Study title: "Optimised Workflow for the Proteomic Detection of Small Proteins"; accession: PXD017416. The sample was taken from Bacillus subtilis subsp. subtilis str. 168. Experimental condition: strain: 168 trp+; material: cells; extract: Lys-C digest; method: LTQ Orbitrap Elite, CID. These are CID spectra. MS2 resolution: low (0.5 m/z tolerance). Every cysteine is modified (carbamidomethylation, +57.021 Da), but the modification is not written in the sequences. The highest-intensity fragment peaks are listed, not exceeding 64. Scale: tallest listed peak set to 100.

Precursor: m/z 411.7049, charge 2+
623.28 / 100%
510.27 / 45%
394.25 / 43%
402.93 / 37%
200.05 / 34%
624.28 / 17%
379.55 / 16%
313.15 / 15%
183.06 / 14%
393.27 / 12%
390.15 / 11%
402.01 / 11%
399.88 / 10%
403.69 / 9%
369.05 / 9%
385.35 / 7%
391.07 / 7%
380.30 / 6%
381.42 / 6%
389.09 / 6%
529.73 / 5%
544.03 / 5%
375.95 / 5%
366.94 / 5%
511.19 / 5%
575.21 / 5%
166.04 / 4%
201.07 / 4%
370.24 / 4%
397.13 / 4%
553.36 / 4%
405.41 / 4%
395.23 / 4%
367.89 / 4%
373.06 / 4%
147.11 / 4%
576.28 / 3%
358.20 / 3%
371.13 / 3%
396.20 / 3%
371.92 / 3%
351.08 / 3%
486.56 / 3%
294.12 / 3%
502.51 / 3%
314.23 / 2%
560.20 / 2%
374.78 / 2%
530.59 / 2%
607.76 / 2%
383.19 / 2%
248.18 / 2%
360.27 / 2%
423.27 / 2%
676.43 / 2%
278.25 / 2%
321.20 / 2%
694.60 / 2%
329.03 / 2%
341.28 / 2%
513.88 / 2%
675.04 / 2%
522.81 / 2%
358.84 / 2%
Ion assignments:
y1 +K	147.11
y2 +M[+15.9949]	294.12
y3 +E	423.27
y4 +S	510.27
y5 +I	623.28
b2 +AQ	200.05
b3 +I	313.15
b2-NH3	183.06
b4-NH3	383.19
prec-H2O^2+	402.93
y5 isotope	624.28
Match: AQISEM[+15.9949]K
Probability: 99%
Lower-ranked matches: none
PTMs: oxidation on M6
Chemical formula: C33H59N9O13S
Error: -0.1 ppm
Explained intensity: 49%
Backbone bonds with an ion: 5 of 6
Protein: Phosphoglycerate kinase (pgk, P40924)
Protein positions: 101-107
Organism: Bacillus subtilis
Order not fixed by the main ion series: A1-Q2